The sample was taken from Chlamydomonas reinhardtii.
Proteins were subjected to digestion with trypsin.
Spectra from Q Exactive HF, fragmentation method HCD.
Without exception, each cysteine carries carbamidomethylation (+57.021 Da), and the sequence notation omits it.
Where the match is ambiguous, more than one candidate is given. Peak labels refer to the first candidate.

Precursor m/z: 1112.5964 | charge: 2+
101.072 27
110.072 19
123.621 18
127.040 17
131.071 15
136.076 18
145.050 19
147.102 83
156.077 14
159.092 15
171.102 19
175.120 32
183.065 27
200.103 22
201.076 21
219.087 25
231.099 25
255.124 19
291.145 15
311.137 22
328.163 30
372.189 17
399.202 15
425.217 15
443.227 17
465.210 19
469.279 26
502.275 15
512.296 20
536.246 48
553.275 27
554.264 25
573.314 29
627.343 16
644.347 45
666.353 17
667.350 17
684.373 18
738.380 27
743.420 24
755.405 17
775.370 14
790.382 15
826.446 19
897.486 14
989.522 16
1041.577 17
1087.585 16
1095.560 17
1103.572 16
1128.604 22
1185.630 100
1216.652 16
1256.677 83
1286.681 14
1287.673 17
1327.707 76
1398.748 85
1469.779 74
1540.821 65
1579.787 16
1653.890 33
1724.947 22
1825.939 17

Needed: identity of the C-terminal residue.
R, that is, arginine.

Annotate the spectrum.
y1: 175.12
y4: 502.28
y5: 573.31
y6: 644.35
y7: 743.42
y10: 1041.58
y11: 1128.60
y12: 1185.63
y13: 1256.68
y14: 1327.71
y15: 1398.75
y16: 1469.78
y17: 1540.82
y18: 1653.89
y19: 1724.95
b2: 200.10
b3: 328.16
b4: 399.20
b7: 684.37
b8: 755.41
b9: 826.45
b10: 897.49
b3-NH3: 311.14
b6-H2O: 553.28
b6-NH3: 554.26
b7-H2O: 666.35
b7-NH3: 667.35
b8-NH3: 738.38
a1: 101.07
p-H2O++: 1103.57
internal-AQAT: 372.19

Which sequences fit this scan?
  QAQATALAAAAAGSNALVAAQQAR, probability 99%

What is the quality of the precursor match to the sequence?
m/z calculated: 1112.5933. Resulting error: +2.8 ppm.